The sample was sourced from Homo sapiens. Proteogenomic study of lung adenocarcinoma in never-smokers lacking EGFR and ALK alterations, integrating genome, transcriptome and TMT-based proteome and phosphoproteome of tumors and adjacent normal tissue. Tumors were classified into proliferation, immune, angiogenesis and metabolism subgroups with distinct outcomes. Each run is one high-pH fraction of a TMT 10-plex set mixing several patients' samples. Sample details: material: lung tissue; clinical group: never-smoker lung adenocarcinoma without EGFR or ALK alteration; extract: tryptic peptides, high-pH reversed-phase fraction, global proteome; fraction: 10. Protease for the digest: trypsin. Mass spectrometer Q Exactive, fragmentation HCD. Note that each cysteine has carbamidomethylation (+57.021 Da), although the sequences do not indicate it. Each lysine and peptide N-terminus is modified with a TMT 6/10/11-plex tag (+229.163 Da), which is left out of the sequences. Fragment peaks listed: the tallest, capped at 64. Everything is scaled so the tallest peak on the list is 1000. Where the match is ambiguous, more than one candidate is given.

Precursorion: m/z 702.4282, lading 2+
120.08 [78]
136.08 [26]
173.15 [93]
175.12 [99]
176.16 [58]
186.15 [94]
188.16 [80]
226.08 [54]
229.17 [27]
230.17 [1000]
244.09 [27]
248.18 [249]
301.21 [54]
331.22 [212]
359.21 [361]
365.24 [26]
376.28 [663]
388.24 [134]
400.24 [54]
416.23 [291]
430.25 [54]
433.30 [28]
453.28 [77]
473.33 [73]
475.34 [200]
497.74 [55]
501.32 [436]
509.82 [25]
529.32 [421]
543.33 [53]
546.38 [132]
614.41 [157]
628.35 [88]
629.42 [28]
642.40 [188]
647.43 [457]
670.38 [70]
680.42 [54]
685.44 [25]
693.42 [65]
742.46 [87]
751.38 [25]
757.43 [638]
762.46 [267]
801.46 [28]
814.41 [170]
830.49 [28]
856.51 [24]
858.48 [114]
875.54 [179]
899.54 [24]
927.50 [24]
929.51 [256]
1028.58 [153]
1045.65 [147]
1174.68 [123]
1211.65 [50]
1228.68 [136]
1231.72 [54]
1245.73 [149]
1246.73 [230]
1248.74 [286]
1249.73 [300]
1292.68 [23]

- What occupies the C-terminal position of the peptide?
  Residue: lysine (K).

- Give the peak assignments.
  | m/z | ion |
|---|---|
| 230.17 | cleaved tag |
| 376.28 | y1 |
| 757.43 | b5 |
| 647.43 | y4 |
| 501.32 | a3 |
| 529.32 | b3 |
| 359.21 | b1 |
| 416.23 | b2 |
| 762.46 | y5 |
| 929.51 | b7 |
| 331.22 | a1 |
| 475.34 | y2 |
| 642.40 | b4 |
| 875.54 | y6 |
| 614.41 | a4 |
| 1028.58 | b8 |
| 1045.65 | y8 |
| 388.24 | a2 |
| 546.38 | y3 |
| 858.48 | b6 |
| 693.42 | p-H2O++ |
| 629.42 | y4-H2O |
| 830.49 | a6 |

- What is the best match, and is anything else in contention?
  EGLIDTAVK
Certainty: confident

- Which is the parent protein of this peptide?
  DNA-directed RNA polymerase II subunit RPB1 (POLR2A, P24928), residues 845 to 853.

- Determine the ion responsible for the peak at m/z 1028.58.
  The annotation at m/z 1028.58 is b8, which stands for the first 8 residues (EGLIDTAV), charge 1+.